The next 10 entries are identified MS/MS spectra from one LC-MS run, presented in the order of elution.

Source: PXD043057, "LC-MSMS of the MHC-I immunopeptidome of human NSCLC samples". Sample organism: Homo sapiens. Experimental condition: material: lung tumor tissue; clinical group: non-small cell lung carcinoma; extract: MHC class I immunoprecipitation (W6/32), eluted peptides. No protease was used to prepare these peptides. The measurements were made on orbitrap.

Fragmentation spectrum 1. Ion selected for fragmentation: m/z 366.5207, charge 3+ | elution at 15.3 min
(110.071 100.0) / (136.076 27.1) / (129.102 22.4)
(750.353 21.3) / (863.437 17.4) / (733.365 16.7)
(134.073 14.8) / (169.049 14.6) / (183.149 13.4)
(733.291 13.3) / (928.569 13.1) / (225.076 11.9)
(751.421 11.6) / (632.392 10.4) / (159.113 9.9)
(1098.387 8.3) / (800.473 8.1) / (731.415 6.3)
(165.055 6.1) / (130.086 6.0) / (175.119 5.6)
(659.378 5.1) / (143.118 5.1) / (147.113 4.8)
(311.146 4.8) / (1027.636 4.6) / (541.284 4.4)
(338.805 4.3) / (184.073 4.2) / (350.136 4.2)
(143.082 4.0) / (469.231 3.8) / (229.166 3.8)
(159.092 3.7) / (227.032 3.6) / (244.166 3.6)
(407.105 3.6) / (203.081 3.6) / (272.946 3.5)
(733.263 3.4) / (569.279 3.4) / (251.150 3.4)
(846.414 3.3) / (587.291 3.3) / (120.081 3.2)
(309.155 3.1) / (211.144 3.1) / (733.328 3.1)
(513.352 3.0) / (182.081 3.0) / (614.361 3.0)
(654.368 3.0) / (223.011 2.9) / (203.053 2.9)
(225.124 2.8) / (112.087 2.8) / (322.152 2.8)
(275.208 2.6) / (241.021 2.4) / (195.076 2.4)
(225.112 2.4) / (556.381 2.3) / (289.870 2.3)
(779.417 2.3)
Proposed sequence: HPLSTRSHY
Estimated confidence: near certain
Fragment annotation: y1 = 182.081 | y6 = 750.353 | y7 = 863.437 | b7 = 779.417 | y6-NH3 = 733.328 | y7-NH3 = 846.414 | a7 = 751.421 | H immonium = 110.071 | R-NH3 immonium = 112.087 | Y immonium = 136.076

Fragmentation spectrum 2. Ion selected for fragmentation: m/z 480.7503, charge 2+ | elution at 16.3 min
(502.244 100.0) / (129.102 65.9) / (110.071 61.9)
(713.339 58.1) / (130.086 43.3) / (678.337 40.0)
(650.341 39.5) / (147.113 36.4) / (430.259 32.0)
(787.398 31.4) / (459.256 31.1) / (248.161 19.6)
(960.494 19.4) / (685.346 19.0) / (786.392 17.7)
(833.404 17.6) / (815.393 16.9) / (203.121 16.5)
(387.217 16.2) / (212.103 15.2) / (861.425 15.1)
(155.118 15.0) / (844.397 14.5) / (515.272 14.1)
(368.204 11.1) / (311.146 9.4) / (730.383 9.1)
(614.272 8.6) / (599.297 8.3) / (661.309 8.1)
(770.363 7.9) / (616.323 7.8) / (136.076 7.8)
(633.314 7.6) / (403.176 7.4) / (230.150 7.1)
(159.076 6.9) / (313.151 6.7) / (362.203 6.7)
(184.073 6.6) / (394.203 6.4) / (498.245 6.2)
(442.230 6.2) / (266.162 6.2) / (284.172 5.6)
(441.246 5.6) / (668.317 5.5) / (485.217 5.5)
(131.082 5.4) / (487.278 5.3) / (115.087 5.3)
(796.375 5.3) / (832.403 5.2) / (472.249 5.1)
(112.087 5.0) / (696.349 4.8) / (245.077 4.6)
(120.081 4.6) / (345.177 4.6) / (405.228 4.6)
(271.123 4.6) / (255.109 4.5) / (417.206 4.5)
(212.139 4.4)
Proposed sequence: VMRDPNTK
Estimated confidence: near certain
Fragment annotation: y1 = 147.113 | y2 = 248.161 | y3 = 362.203 | y4 = 459.256 | y6 = 730.383 | y7 = 861.425 | b3 = 387.217 | b4 = 502.244 | b5 = 599.297 | b6 = 713.339 | y1-H2O = 129.102 | y1-NH3 = 130.086 | y2-H2O = 230.150 | y3-NH3 = 345.177 | y4-H2O = 441.246 | y4-NH3 = 442.230 | y7-NH3 = 844.397 | b4-NH3 = 485.217 | b7-H2O = 796.375 | a2 = 203.121 | a6 = 685.346 | parent = 960.494 | int PN = 212.103 | int PNT = 313.151 | int MRD = 403.176 | R-NH3 immonium = 112.087

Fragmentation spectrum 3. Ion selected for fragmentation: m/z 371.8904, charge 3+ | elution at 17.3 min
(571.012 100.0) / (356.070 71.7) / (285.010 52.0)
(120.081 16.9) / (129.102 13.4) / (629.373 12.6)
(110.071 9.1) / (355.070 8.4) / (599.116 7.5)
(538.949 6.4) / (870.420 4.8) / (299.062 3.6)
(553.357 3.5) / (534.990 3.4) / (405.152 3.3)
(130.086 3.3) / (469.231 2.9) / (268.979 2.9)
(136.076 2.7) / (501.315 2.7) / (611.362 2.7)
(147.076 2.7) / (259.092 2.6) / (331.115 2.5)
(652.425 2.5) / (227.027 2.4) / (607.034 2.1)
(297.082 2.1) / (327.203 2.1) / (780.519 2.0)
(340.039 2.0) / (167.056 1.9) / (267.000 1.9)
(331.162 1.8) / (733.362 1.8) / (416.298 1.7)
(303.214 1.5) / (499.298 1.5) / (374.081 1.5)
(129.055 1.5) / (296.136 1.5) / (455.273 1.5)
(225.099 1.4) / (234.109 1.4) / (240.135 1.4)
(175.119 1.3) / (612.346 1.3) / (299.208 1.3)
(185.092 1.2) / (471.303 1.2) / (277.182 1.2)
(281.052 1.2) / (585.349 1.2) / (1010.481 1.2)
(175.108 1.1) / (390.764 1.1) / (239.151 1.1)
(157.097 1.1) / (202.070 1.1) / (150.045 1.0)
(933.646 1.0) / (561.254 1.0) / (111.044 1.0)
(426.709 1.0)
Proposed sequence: TTMKVHIKR
Estimated confidence: very likely
Fragment annotation: y1 = 175.119 | y2 = 303.214 | y3 = 416.298 | y4 = 553.357 | y4(2+) = 277.182 | y5 = 652.425 | y6 = 780.519 | y6(2+) = 390.764 | b2-H2O = 185.092 | a2 = 175.108 | H immonium = 110.071

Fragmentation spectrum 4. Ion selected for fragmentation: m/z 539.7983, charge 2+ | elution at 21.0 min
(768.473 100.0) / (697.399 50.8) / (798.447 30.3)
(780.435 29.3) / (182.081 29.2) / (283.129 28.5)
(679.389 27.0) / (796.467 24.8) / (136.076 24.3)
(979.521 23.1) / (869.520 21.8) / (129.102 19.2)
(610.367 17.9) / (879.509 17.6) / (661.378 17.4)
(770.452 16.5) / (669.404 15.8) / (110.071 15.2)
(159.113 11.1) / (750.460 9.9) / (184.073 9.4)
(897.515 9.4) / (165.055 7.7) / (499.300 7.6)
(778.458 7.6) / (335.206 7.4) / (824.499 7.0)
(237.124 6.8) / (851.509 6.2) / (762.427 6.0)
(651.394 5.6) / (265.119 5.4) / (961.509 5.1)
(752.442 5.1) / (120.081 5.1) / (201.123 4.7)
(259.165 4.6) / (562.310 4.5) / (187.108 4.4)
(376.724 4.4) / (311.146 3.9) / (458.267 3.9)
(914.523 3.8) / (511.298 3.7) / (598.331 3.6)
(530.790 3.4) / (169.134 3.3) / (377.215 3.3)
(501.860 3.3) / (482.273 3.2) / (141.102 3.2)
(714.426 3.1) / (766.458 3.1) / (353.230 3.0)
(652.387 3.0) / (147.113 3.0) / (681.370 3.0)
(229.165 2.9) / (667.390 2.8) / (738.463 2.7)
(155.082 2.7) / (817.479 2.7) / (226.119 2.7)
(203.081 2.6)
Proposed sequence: VPREKSVTY
Estimated confidence: very likely
Fragment annotation: y1 = 182.081 | y2 = 283.129 | y8 = 979.521 | b3 = 353.230 | b4 = 482.273 | b5 = 610.367 | b6 = 697.399 | b7 = 796.467 | b8 = 897.515 | y2-H2O = 265.119 | y8-H2O = 961.509 | b6-H2O = 679.389 | b7-H2O = 778.458 | b8-H2O = 879.509 | a2 = 169.134 | a6 = 669.404 | a7 = 768.473 | a8 = 869.520 | parent-H2O(2+) = 530.790 | int PREK = 511.298 | int PREKS = 598.331 | Y immonium = 136.076

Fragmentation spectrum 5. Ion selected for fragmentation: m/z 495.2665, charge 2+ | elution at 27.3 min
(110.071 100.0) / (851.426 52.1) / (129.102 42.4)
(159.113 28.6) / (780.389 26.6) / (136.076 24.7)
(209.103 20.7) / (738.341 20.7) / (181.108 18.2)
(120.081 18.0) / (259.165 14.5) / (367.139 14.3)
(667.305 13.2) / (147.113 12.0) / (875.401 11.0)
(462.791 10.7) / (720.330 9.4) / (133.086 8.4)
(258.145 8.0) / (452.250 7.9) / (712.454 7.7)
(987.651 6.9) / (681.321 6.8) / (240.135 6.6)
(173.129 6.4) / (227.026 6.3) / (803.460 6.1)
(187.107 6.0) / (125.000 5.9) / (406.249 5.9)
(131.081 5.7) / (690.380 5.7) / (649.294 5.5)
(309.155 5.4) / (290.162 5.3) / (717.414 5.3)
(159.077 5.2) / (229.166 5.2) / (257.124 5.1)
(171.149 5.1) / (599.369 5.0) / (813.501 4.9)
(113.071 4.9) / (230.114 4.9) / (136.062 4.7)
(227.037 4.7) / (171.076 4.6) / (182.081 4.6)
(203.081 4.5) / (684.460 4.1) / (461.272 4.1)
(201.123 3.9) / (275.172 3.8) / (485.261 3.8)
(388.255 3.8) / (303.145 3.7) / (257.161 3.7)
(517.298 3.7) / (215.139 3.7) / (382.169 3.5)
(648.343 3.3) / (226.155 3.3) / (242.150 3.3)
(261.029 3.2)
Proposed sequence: GTNSLELQK
Estimated confidence: very likely
Fragment annotation: y1 = 147.113 | y2 = 275.172 | y3 = 388.255 | y4 = 517.298 | y6 = 717.414 | b2 = 159.077 | y1-H2O = 129.102 | y2-H2O = 257.161 | y2-NH3 = 258.145 | a2 = 131.081

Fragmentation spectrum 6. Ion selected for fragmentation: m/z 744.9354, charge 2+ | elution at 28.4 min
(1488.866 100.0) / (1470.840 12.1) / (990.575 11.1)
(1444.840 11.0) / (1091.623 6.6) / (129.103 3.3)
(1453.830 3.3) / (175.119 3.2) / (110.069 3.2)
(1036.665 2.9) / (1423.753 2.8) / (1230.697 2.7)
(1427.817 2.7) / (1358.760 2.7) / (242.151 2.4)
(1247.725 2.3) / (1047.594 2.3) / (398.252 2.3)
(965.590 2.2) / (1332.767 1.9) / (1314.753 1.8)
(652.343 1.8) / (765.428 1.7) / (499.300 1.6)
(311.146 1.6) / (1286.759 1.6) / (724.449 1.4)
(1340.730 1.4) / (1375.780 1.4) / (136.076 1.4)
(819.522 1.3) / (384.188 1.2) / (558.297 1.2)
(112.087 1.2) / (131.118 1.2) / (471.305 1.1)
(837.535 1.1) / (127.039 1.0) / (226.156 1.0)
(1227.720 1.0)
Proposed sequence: IQRTPKIQVYSR
Estimated confidence: near certain
Fragment annotation: y1 = 175.119 | y5 = 652.343 | y6 = 765.428 | y8 = 990.575 | y9 = 1091.623 | y10 = 1247.725 | y11 = 1375.780 | b2 = 242.151 | b3 = 398.252 | b4 = 499.300 | b6 = 724.449 | b7 = 837.535 | b8 = 965.590 | b10 = 1227.720 | b11 = 1314.753 | y10-NH3 = 1230.697 | y11-NH3 = 1358.760 | b7-H2O = 819.522 | a4 = 471.305 | a11 = 1286.759 | parent = 1488.866 | R-NH3 immonium = 112.087 | Y immonium = 136.076

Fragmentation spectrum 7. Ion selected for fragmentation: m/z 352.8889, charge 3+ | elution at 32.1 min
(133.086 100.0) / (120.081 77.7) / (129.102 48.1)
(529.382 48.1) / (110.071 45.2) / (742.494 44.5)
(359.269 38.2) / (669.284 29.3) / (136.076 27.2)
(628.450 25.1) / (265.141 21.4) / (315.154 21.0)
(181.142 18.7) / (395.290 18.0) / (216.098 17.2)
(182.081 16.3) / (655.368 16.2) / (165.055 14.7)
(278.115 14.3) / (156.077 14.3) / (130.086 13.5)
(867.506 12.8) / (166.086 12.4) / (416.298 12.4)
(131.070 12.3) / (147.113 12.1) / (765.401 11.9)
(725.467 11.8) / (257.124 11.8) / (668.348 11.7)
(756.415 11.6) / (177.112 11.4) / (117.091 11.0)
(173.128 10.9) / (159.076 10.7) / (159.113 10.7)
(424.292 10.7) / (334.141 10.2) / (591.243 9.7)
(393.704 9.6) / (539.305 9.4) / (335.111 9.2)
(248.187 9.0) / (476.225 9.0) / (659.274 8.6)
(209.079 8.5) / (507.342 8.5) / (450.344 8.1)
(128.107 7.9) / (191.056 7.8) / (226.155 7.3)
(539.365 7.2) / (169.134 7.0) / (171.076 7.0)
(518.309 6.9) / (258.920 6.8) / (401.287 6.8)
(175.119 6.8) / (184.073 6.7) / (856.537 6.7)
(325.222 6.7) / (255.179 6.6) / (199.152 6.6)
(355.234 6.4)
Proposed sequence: VTNNVIRLK
Estimated confidence: near certain
Fragment annotation: y1 = 147.113 | y3 = 416.298 | y4 = 529.382 | y5 = 628.450 | y6 = 742.494 | y7 = 856.537 | y1-H2O = 129.102 | y1-NH3 = 130.086 | y6-NH3 = 725.467 | a2 = 173.128

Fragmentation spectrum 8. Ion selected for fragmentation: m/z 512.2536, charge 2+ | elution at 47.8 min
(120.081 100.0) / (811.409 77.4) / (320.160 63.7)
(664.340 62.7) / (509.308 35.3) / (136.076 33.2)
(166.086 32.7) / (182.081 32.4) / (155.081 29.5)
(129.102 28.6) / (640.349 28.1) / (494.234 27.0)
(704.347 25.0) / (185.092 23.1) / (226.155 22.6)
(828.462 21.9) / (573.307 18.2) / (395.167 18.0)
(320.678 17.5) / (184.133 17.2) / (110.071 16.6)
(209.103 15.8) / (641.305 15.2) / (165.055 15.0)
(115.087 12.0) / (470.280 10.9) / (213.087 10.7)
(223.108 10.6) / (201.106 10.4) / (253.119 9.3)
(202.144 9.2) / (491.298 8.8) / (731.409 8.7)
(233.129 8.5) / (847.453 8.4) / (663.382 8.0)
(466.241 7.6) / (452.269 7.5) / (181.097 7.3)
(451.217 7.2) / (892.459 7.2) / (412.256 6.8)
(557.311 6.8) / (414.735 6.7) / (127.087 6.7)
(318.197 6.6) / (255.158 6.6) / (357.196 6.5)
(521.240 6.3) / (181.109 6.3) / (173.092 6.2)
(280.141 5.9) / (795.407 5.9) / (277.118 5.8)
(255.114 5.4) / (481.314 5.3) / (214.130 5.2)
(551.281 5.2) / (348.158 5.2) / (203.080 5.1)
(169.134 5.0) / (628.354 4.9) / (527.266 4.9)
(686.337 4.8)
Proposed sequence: MPKISM[Oxidation]PGF
Estimated confidence: near certain
Fragment annotation: y1 = 166.086 | y2 = 223.108 | y3 = 320.160 | y7 = 795.407 | y8 = 892.459 | b3 = 357.196 | b4 = 470.280 | b5 = 557.311 | b6 = 704.347 | y7-CH4SO = 731.409 | y8-CH4SO = 828.462 | b4-H2O = 452.269 | b6-CH4SO = 640.349 | b6-H2O = 686.337 | a2 = 201.106 | int ISM[Oxidation] = 348.158 | int PKISM[Oxidation] = 573.307 | F immonium = 120.081

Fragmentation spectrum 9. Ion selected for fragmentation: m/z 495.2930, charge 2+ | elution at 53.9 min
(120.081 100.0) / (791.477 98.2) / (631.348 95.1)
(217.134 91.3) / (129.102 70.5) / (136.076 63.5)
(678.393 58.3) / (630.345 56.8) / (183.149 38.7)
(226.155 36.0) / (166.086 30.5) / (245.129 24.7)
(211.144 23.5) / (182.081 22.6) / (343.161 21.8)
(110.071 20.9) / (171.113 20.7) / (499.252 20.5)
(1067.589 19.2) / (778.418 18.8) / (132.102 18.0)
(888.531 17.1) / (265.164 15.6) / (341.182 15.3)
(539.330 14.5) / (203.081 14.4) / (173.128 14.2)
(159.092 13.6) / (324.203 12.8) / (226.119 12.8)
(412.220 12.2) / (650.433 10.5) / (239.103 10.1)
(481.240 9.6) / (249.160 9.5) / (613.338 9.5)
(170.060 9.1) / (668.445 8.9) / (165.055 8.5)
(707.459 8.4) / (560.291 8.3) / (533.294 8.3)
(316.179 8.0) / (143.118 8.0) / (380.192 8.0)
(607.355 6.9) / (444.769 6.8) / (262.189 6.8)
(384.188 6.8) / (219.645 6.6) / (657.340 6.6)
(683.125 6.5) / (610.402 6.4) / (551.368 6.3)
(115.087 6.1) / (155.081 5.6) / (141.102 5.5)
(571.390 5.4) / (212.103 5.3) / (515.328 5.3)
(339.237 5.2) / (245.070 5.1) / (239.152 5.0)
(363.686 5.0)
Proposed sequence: TPLARIVGY
Estimated confidence: near certain
Fragment annotation: y1 = 182.081 | y2 = 239.103 | y5 = 607.355 | y6 = 678.393 | y7 = 791.477 | y8 = 888.531 | y8(2+) = 444.769 | b5 = 539.330 | a2 = 171.113 | int PLARI = 551.368 | int PLARIV = 650.433 | Y immonium = 136.076

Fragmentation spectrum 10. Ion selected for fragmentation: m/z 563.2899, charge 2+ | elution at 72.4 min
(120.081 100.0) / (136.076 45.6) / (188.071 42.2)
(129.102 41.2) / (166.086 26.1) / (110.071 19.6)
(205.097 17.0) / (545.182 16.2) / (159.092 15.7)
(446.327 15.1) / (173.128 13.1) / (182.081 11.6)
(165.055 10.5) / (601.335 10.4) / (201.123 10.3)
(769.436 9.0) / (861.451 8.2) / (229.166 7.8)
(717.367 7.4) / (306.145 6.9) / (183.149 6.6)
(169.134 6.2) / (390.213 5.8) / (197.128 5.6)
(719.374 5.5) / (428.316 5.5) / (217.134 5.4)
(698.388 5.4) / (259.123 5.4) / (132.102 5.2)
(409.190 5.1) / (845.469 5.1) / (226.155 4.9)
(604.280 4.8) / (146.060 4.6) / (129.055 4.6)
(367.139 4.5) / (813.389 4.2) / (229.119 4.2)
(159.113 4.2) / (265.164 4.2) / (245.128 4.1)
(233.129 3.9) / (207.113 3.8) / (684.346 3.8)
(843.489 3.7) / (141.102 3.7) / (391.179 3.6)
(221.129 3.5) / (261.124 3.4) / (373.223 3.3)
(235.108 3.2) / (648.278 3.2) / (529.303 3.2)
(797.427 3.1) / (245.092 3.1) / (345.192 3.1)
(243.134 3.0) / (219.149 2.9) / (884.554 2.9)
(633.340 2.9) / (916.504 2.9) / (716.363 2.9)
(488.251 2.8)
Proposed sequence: KFNPVSFTW
Estimated confidence: very likely
Fragment annotation: y1 = 205.097 | y2 = 306.145 | b3 = 390.213 | F immonium = 120.081 | W immonium = 159.092